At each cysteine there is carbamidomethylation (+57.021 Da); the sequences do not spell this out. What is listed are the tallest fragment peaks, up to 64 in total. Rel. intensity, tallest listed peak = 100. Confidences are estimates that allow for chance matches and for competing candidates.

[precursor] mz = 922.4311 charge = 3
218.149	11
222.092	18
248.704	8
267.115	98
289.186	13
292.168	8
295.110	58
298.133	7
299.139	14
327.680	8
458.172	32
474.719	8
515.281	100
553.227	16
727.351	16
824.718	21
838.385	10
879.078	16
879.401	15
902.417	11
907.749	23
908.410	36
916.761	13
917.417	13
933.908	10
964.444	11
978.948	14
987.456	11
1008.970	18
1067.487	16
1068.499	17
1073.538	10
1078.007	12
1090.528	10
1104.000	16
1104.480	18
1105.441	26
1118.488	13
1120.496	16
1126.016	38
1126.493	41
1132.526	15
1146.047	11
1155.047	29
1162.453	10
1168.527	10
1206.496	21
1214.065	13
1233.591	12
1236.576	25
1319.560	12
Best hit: MYYYKEELINVITPDQPDPEAAK + a potassium ion in place of a proton (+37.956 Da) (site open)
Estimated probability: 90%
Source protein: CotJC protein (BATR1942_10415, A0ABM5LYM1); Organism: Bacillus atrophaeus; Observed mass: 2764.271 Da
Peak labels: y2 (218.149); y3 (289.186); y5 (515.281); y7 (727.351); y10 (1105.441); y10²⁺ (553.227); y11 (1206.496); y18²⁺ (1008.970); b2 (295.110); b3 (458.172); b8 (1120.496); b9 (1233.591); b17²⁺ (1068.499); b18²⁺ (1126.016); y8-NH3 (838.385); y20-NH3²⁺ (1146.047); a2 (267.115); precursor-NH3³⁺ (916.761)

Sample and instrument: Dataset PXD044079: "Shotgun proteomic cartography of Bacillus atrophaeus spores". The biological source of the sample is Bacillus atrophaeus ATCC 9372. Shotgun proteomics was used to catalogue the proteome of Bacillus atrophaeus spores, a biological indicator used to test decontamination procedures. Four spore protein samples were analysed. Recorded for this sample: strain: ATCC 9372; material: spores; extract: SDS-PAGE single band, trypsin digest. Proteolytic enzyme: trypsin. Instrument of acquisition: Q Exactive HF.